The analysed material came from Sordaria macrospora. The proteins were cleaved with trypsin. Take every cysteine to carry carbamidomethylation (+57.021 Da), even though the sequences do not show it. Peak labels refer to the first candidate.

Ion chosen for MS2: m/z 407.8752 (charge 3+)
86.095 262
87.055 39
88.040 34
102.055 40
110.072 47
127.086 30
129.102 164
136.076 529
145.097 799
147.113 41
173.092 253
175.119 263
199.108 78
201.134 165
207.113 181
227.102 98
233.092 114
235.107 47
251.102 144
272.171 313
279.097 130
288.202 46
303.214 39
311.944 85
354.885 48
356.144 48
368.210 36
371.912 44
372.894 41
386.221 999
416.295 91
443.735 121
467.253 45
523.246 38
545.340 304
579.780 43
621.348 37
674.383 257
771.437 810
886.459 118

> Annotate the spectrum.
86.095 = imm. L/I; 88.040 = imm. D; 102.055 = imm. E; 136.076 = imm. Y; 145.097 = a2; 173.092 = b2; 175.119 = y1; 199.108 = int. PE-28; 207.113 = int. AY-28; 227.102 = int. PE; 235.107 = int. AY; 251.102 = int. YD-28; 279.097 = int. YD; 303.214 = y2; 356.144 = int. PEE; 386.221 = y6(2+); 416.295 = y3; 443.735 = y7(2+); 545.340 = y4; 674.383 = y5; 771.437 = y6; 886.459 = y7

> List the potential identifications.
1. TAYDPEEIKR - firm, 99%

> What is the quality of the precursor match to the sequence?
Theoretical m/z 407.8752; mass error 0.0 ppm.